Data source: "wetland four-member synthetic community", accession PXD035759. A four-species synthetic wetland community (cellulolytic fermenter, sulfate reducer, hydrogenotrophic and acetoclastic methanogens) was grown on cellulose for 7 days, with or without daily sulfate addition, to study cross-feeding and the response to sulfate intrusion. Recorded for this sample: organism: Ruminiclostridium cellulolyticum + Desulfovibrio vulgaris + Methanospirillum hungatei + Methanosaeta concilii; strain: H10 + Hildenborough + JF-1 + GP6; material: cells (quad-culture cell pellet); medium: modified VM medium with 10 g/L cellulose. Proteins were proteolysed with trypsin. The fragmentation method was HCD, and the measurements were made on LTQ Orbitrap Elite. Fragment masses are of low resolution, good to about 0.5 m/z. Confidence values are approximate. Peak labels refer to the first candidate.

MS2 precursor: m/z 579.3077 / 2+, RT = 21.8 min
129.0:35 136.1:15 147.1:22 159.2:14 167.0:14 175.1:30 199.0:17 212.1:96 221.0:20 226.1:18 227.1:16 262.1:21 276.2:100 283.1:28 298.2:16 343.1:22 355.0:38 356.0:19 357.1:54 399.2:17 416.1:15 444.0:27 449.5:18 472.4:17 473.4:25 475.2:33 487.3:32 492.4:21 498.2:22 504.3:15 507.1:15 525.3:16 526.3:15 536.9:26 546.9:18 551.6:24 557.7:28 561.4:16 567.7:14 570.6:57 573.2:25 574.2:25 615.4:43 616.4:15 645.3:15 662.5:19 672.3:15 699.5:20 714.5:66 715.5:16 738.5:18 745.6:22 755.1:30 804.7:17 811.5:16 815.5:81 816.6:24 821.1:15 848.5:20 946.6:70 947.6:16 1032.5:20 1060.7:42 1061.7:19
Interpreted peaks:
y1: 175.1
b2: 212.1
b3: 343.1
y3 or a4: 416.1
y4: 487.3
b5-H2O: 525.3
p-H2O²⁺: 570.6
y5: 615.4
y5+i: 616.4
y6: 714.5
y6+i: 715.5
y7: 815.5
y7+i: 816.6
y8: 946.6
y8+i: 947.6
y9: 1060.7
y9+i: 1061.7
Assignment: PNMTVQALQR (almost certain, 99%)
Modified residues: none | Monoisotopic mass: 1156.6023 Da | Explained intensity: 38% | Protein match: Phenylalanine--tRNA ligase beta subunit (pheT, B8I1X1) | Protein's organism: Ruminiclostridium cellulolyticum | Termini: one end was not made by the enzyme | Order not shown by the fragments: A7-Q9